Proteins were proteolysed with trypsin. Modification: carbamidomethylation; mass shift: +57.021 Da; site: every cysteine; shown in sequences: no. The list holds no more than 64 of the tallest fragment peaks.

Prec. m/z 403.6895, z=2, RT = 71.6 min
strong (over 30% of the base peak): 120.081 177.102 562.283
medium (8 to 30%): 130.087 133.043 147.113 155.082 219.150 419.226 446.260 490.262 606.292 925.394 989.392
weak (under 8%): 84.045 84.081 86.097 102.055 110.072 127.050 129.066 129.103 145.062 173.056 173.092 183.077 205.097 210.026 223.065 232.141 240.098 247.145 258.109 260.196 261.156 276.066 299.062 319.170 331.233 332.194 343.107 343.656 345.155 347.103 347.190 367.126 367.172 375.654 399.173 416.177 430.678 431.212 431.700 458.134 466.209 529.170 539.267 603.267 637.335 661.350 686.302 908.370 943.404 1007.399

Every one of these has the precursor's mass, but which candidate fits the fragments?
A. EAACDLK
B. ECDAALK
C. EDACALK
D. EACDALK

D fits best. Matched fragment ions of the b and y series: 3 for A, 3 for B, 3 for C and 5 for D.

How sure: 0.99
Explained peaks:
m/z 147.113: y1 +K
m/z 260.196: y2 +L
m/z 331.233: y3 +A
m/z 446.260: y4 +D
m/z 606.292: y5 +C
m/z 129.103: y1-H2O
m/z 130.087: y1-NH3
m/z 183.077: b2-H2O
m/z 343.107: b3-H2O
m/z 458.134: b4-H2O
m/z 529.170: b5-H2O
m/z 102.055: a1
m/z 173.092: a2
m/z 84.045: imm(E-H2O)
m/z 84.081: imm(K-NH3)
m/z 86.097: imm(L/I)
m/z 133.043: imm(C(cam))